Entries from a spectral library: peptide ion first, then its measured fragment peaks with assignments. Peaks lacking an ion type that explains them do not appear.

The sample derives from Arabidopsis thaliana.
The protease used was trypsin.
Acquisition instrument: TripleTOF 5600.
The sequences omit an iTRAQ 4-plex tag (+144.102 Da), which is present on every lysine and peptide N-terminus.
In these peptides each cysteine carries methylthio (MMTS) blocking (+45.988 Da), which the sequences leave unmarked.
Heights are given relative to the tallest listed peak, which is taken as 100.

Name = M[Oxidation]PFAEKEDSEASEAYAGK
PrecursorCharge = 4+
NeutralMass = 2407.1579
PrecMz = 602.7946
235.106 (7) [int AY]
291.215 (21) [y1]
292.146 (13) [b1]
348.234 (100) [y2]
402.252 (9) [y3-NH3]
419.272 (90) [y3]
536.267 (7) [b3]
543.305 (4) [b4-CH4SO]
569.297 (4) [b7++]
582.330 (43) [y4]
653.374 (7) [y5]
717.405 (4) [int PFAEK]
764.417 (4) [y6-H2O]
846.442 (7) [int PFAEKE]
869.407 (10) [b13-H2O++]
878.398 (20) [b13++]
913.921 (24) [b14++]
995.459 (9) [b15++]
1008.553 (4) [b6]
1252.604 (10) [b8]
1339.644 (6) [b9]
1404.680 (6) [b10-CH4SO]
1468.677 (12) [b10]
1539.721 (22) [b11]
1626.764 (16) [b12]
1826.829 (11) [b14]
Confidence: 99%